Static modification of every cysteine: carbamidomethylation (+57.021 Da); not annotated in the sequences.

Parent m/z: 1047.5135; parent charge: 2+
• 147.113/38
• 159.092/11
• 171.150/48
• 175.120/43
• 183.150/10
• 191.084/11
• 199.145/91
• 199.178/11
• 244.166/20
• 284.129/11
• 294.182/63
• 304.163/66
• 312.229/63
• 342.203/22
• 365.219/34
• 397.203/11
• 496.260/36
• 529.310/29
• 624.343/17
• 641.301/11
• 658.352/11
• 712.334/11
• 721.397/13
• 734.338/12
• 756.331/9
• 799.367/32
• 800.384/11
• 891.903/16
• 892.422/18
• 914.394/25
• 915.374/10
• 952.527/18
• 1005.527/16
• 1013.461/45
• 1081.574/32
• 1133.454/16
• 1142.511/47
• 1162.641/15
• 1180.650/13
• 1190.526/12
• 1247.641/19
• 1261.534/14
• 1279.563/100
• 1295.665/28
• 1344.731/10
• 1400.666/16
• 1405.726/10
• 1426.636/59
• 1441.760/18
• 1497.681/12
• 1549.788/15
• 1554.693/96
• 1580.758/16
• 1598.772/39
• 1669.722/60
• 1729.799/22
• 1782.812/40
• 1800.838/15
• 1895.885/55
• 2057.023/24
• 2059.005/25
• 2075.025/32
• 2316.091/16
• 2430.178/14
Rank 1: VVLLDGAFHEVDSSEMAFK 99%
Modifications: none | Monoisotopic mass: 2093.0139 Da | Bond coverage: 16 of 18 | Measured neutral mass: 2093.012 Da | Residues whose order the peaks leave open: S14-E15
Fragment ions: 1279.563 (y11), 1554.693 (y14), 199.145 (b2), 312.229 (b3), 294.182 (y2), 1669.722 (y15), 1426.636 (y12), 1895.885 (y17), 171.150 (a2), 1142.511 (y10), 1013.461 (y9), 1782.812 (y16), 1598.772 (b15), 147.113 (y1), 496.260 (y4), 365.219 (y3), 1081.574 (b10), 799.367 (y7), 1295.665 (b12), 914.394 (y8), 342.203 (internal LLD), 1729.799 (b16), 952.527 (b9), 1580.758 (b15-H2O), 891.903 (y16 2+), 1800.838 (b17), 1180.650 (b11), 1497.681 (y13), 712.334 (y6)

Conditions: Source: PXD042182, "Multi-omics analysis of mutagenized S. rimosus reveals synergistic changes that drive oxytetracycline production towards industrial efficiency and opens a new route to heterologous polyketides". The sample comes from Streptomyces rimosus subsp. rimosus. Peptides were generated by digestion with trypsin. The mass spectrometer used for acquisition was Q Exactive HF. Processing: isotope clusters collapsed and converted to charge 1; other peaks left as measured.